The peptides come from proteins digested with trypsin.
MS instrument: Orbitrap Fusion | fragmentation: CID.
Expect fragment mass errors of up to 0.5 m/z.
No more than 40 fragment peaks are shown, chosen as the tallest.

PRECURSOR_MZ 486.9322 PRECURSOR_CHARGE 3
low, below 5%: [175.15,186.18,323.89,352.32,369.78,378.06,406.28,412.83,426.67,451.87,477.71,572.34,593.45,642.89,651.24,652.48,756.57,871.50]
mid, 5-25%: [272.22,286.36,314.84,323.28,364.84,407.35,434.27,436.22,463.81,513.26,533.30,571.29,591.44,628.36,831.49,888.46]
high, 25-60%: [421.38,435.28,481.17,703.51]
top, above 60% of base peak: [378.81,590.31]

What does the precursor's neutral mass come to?
That works out to 1457.775 Da: (m/z − 1.00728) × 3.

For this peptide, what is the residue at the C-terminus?
Arginine [R].

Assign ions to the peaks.
y1 at 175.15, y4 at 533.30, y5 at 590.31, y6 at 703.51, y6²⁺ at 352.32, y7 at 831.49, y8 at 888.46, b3 at 571.29, b3²⁺ at 286.36, b4 at 628.36, b4²⁺ at 314.84, b5²⁺ at 378.81, b6²⁺ at 435.28, b7²⁺ at 463.81, b9²⁺ at 593.45, b10²⁺ at 642.89, y8-NH3 at 871.50, b5-H2O²⁺ at 369.78, a2 at 406.28, y3 or b2 at 434.27, p-H2O³⁺ at 481.17, b3 13C at 572.34, y5 13C at 591.44

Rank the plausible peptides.
[+229.1629]-GFHGQIGVC[+57.0215]VR 0.99

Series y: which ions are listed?
y1, y4, y5, y6, y7 and y8.

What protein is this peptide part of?
glycine dehydrogenase (aminomethyl-transferring) (B0F466), residues 344 to 354 (other genes whose proteins hold it: 1).

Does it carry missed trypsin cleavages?
Zero.